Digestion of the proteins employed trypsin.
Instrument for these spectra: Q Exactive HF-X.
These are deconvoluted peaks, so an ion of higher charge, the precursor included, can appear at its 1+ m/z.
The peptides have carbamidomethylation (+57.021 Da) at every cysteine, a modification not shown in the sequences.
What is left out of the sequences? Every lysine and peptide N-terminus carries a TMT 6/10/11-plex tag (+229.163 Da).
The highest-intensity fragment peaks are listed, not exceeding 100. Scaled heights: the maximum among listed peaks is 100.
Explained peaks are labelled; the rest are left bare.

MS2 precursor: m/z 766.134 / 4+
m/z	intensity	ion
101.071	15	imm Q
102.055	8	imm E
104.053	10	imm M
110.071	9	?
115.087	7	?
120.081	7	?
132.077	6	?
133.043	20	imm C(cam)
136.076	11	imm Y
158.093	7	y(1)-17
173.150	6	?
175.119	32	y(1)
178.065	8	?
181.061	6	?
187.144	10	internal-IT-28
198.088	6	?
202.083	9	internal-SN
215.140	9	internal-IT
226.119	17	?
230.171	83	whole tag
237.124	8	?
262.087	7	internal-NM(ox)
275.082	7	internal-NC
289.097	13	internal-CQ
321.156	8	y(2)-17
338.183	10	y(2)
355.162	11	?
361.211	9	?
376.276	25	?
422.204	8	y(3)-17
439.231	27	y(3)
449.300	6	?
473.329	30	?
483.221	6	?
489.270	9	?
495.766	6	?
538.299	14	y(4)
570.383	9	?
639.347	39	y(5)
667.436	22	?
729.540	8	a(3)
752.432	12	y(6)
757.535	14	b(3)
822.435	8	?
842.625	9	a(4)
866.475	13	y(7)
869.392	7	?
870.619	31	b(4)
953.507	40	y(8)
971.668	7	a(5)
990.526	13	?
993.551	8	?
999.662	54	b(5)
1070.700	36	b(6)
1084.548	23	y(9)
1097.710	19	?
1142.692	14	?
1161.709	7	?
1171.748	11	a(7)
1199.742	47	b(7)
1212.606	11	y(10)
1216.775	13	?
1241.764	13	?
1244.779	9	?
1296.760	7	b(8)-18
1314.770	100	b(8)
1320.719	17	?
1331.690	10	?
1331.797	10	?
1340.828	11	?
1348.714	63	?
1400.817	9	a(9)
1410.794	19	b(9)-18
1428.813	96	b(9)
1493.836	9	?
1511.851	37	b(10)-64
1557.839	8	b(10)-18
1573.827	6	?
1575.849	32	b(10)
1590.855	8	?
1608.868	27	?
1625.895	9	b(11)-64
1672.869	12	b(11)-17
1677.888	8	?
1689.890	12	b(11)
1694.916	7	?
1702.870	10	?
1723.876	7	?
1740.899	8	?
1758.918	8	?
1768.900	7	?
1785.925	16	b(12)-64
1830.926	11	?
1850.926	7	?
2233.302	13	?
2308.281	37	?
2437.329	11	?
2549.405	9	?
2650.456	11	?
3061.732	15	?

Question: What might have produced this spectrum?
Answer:
1. GKLIEAEDNM(ox)NCQMSNITVTYR [99%]

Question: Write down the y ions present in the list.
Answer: y1, y2, y3, y4, y5, y6, y7, y8, y9 and y10.